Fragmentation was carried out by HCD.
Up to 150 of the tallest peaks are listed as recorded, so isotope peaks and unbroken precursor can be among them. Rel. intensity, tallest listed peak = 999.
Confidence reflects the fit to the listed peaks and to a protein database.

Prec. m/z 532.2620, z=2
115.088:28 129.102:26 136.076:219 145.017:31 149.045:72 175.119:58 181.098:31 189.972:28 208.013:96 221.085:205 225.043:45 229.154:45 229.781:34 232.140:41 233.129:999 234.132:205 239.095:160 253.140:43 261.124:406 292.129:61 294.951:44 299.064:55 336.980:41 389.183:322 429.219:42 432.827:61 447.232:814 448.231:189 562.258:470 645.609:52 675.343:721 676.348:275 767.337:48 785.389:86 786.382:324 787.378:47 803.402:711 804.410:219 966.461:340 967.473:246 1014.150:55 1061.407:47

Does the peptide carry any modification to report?
The answer is no.

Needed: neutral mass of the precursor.
(m/z − 1.00728) × 2 = 1062.509 Da.

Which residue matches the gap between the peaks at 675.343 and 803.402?
Spacing 128.059 -> glutamine (Q), residue mass 128.059.

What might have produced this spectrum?
- PYQLDSQGR (99%)

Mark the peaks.
136.076 immonium Y
175.119 y1
232.140 y2
233.129 a2
234.132 a2 13C
261.124 b2
292.129 int(YQ)
389.183 b3
429.219 y4-H2O
447.232 y4
448.231 y4 13C
562.258 y5
675.343 y6
676.348 y6 13C
785.389 y7-H2O
786.382 y7-NH3
787.378 y7-NH3 13C
803.402 y7
804.410 y7 13C
966.461 y8